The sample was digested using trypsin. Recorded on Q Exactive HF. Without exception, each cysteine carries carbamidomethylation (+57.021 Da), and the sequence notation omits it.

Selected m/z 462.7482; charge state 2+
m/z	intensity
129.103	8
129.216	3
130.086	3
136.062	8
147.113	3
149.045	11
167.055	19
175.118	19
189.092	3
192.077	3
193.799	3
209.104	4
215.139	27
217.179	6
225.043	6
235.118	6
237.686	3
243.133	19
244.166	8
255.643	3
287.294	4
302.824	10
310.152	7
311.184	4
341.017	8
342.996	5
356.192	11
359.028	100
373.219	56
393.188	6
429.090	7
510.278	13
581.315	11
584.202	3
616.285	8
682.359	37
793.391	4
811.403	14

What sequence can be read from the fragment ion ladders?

The neutral mass calculated from the precursor m/z 462.7482 and charge 2+ is 923.482 Da.

The y series is read from the C-terminus and starts from water plus a proton (19.018):
y1 175.118: +156.100 = R
y3 373.219: +198.101 = tentatively P + T, order unknown
y4 510.278: +137.059 = H
y5 581.315: +71.037 = A
y6 682.359: +101.044 = T
y7 811.403: +129.044 = E
The gap from the last y ion to the whole peptide (MH+) is 113.09, which corresponds to L/I

From these steps alone: LETAH<198.101>R. Each L may be isoleucine.

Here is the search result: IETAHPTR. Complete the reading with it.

PT accounts for the 198.101 gap (calc. 198.100).
The whole peptide comes to 923.482 Da, against 923.482 measured.

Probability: 99%
Interpreted peaks: 175.118 (y1), 373.219 (y3), 510.278 (y4), 255.643 (y4²⁺), 581.315 (y5), 682.359 (y6), 811.403 (y7), 243.133 (b2), 356.192 (y3-NH3), 793.391 (y7-H2O), 215.139 (a2), 209.104 (internal-AH), 235.118 (internal-HP), 310.152 (internal-TAH)